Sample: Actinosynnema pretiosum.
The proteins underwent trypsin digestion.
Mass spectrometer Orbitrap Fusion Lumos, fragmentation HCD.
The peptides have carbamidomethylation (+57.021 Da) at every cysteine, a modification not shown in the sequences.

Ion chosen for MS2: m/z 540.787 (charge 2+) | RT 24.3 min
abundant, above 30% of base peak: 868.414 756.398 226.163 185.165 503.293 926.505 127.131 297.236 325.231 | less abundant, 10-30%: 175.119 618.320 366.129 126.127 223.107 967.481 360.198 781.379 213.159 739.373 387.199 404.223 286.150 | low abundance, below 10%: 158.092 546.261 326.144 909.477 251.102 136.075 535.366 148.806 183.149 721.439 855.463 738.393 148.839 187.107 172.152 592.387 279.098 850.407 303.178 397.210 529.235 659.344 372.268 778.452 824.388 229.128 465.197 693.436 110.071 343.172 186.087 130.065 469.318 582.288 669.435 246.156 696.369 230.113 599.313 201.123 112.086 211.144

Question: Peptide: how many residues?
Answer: 10 amino acid residues.

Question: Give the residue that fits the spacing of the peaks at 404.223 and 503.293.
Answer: Gap 99.070: valine (V), residue mass 99.068.

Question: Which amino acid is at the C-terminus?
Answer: R, arginine.

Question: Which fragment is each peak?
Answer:
868.414,y8
185.165,a2
503.293,y5
175.119,y1
618.320,y6
366.129,int SYD
967.481,y9
781.379,y7
213.159,b2
387.199,y4-NH3
404.223,y4
286.150,y3-NH3
158.092,y1-NH3
136.075,Imm-Y
850.407,y8-H2O
303.178,y3
659.344,b6-H2O
229.128,y2-NH3
465.197,int VSYD
246.156,y2
230.113,int TGA
112.086,Imm-R-NH3

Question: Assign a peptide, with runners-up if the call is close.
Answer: IVSYDVTGAR
Certainty: high

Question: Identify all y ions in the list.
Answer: y1, y2, y3, y4, y5, y6, y7, y8 and y9.

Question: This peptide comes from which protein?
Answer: Proteasome subunit beta (prcB, A0AA45R5X7), residues 175 to 184.

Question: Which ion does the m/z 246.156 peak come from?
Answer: It is y2 at m/z 246.156: the last 2 residues (AR), charge 1+.